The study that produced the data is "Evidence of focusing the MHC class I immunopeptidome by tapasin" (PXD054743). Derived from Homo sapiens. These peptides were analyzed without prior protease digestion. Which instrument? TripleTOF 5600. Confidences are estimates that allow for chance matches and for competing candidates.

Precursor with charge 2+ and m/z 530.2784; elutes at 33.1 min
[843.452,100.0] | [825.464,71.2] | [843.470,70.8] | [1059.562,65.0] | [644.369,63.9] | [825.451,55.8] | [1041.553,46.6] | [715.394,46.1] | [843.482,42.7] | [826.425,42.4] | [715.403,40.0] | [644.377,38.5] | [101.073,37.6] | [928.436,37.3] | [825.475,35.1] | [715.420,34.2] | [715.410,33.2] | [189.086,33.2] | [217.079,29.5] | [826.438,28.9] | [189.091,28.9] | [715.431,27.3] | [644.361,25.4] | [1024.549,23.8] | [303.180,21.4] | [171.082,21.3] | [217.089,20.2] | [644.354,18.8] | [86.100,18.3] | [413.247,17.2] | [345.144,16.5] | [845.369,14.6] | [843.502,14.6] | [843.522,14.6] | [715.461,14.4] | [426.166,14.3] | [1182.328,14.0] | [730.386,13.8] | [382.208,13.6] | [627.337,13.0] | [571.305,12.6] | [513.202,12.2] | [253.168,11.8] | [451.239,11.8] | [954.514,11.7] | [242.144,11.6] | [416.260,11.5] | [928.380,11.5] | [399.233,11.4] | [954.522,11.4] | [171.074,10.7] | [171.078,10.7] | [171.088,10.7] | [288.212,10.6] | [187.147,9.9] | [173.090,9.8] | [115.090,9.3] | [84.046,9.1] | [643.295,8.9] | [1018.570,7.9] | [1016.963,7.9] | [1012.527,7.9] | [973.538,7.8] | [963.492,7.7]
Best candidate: SEQADLRQL
Estimated probability: 99%
Also possible: none
Modified residues: none | Molecular formula: C43H74N14O17 | Precursor mass error: +6.2 ppm | Intensity explained: 28% | Bond coverage: 5 of 8 | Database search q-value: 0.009 | From protein: Zinc finger CCCH-type with G patch domain-containing protein (ZGPAT, Q8N5A5) | Position in protein: 31-39 | Neutral mass: 1058.542 Da | Residues the ladder does not order: S1-E2, D5-L6, R7-Q8
Fragment assignments:
- a2, 189.086
- b2, 217.079
- b3, 345.144
- y3-NH3, 399.233
- y3, 416.260
- b5-H2O, 513.202
- y5-NH3, 627.337
- y5, 644.369
- y6, 715.410
- y7-H2O, 825.464
- y7-NH3, 826.438
- y7, 843.470
- b8, 928.436
- y8-H2O, 954.514